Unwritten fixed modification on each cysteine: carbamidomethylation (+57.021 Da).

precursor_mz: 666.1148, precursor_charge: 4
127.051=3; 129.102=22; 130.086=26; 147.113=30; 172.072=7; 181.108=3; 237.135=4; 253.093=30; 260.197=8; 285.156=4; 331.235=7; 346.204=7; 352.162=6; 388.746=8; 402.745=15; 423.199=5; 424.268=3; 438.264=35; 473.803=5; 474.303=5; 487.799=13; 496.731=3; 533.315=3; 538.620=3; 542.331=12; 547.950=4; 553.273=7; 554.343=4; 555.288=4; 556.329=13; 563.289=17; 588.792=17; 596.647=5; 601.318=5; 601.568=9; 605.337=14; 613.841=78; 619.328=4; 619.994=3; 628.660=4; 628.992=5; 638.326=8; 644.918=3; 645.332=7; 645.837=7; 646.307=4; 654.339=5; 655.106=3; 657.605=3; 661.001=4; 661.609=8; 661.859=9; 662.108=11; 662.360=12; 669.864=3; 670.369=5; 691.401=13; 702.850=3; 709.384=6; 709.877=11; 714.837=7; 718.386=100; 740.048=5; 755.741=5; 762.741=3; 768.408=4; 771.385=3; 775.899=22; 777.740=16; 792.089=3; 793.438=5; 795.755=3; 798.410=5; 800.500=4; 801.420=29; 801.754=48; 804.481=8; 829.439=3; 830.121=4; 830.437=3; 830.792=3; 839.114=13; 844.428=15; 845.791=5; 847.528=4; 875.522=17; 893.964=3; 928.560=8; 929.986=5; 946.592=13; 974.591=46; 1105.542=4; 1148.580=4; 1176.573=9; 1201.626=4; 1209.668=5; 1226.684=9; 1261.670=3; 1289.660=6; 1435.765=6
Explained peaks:
147.11  y1 +K
260.20  y2 +L
331.24  y3 +A
800.50  y7
928.56  y8 +Q
533.32  y9++ +H
1209.67  y11 +SG
605.34  y11++
669.86  y12++ +E
1435.77  y13 +P
718.39  y13++
775.90  y14++ +D
844.43  y15++ +H
563.29  y15+++
893.96  y16++ +V
619.99  y17+++ +A
830.79  y22+++
172.07  b2 +GN
285.16  b3 +L
554.34  b5 +IR
691.40  b6 +H
346.20  b6++
804.48  b7 +L
402.75  b7++
875.52  b8 +A
438.26  b8++
974.59  b9 +V
487.80  b9++
556.33  b10++ +H
1226.68  b11 +D
613.84  b11++
740.05  b20+++
777.74  b21+++ +L
1201.63  b22++ +A
801.42  b22+++
839.11  b23+++ +L
129.10  y1-H2O
130.09  y1-NH3
709.38  y13-H2O++
709.88  y13-NH3++
847.53  a8
946.59  a9
661.61  prec-H2O++++
661.86  prec-NH3++++
237.14  int(VH)
253.09  int(HD)
352.16  int(VHD)
423.20  int(AVHD)
662.11  prec-NH3++++ 13C
662.36  prec-NH3++++ 13C2
670.37  y12++ 13C
801.75  b22+++ 13C
Peptide call: GNLIRHLAVHDPESGHQERALALK
Match confidence: 99%
Competing matches: none found
Molecular formula: C115H189N39O34 | Calculated monoisotopic mass: 2660.4259 Da | Mass error: +1.6 ppm | Share of listed intensity explained: 77% | Bond coverage: 18 of 23 | Protein match: Transcriptional repressor CTCFL-like (LOC113503682, A0A7E5WLA4) | Position in protein: 489-512 | Taxon: Trichoplusia ni | Measured neutral mass: 2660.430 Da | Order taken from the database: G1-N2, I4-R5, S14-G15, E18-A20

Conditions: The sample was sourced from Trichoplusia ni. Sample details: strain: High Five cells; material: purified recombinant human UBR4/KCMF1/CALM1 complex with copurified insect proteins; extract: HisTrap affinity and size-exclusion purification. The sample was digested using trypsin. Setup: Orbitrap Exploris 480, HCD.